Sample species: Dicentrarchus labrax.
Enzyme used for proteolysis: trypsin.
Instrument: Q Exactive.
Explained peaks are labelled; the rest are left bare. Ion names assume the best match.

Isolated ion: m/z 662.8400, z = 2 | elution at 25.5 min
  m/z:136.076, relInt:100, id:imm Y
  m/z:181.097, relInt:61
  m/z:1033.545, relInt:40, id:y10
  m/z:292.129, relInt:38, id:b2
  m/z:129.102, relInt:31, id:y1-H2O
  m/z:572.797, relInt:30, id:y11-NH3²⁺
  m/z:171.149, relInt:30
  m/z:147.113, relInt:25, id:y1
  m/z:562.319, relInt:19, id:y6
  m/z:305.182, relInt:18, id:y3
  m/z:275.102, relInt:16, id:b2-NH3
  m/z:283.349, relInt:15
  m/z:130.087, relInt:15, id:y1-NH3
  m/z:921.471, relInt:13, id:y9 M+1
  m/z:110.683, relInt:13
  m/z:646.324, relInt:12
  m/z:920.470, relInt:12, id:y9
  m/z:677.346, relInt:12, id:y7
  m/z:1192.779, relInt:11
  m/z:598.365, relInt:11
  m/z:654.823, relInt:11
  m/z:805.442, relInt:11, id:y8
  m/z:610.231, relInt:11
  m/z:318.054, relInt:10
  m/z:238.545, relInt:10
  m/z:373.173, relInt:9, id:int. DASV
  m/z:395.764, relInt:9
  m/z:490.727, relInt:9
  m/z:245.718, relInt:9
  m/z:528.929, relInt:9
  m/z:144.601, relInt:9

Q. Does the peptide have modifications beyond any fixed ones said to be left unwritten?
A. None to report.

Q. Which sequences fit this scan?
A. YQLDKDASVSAK
Confidence: secure, 99%

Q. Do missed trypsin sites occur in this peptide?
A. Cleavage was missed after K5, for a total of 1.

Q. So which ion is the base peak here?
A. What appears at m/z 136.076 is imm Y, namely the immonium ion of tyrosine.

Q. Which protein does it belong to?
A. Non-selective voltage-gated ion channel VDAC2 (vdac2, A0A8C4GVP1), residues 293 to 304.

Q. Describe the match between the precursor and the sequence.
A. The calculated m/z is 662.8408, so the error is -1.2 ppm.